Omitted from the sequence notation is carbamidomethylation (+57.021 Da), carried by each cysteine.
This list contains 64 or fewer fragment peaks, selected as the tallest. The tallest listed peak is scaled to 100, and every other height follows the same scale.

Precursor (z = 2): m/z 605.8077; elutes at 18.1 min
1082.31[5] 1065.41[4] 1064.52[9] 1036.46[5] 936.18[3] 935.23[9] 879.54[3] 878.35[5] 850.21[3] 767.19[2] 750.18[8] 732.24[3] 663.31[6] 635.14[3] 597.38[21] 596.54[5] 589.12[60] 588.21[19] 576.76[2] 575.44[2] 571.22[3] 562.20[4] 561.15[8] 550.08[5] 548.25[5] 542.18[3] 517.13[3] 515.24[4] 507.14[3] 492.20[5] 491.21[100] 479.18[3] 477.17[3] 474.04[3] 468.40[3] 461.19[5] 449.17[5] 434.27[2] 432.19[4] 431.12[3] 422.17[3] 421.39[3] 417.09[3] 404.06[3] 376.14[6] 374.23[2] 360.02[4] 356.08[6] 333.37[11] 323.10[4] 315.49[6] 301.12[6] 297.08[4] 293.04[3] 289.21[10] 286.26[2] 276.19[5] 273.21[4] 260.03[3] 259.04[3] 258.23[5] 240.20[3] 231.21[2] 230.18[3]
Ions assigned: 276.19 (y2), 333.37 (y3), 461.19 (y4), 548.25 (y5), 449.17 (b3), 550.08 (b4), 663.31 (b5), 750.18 (b6), 878.35 (b7), 935.23 (b8), 1064.52 (b9), 431.12 (b3-H2O), 432.19 (b3-NH3), 732.24 (b6-H2O), 879.54 (b7 M+1), 936.18 (b8 M+1), 1065.41 (b9 M+1)
Leading candidate: RYETLSQGEK
Est. probability: 99%
Modifications: none | Formula: C51H83N15O19 | Theoretical neutral mass: 1209.5990 Da | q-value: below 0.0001 | Neutral mass: 1209.601 Da | Order taken from the database: R1-E3

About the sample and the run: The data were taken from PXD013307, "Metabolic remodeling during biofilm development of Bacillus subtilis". The origin of the sample is Bacillus subtilis subsp. subtilis NCIB 3610 = ATCC 6051 = DSM 10. Experimental condition: strain: NCIB 3610; material: pellicle biofilm cells; time: 28 h. For digestion, trypsin was used. The spectra were recorded with HCD fragmentation. Expect fragment mass errors of up to 0.5 m/z.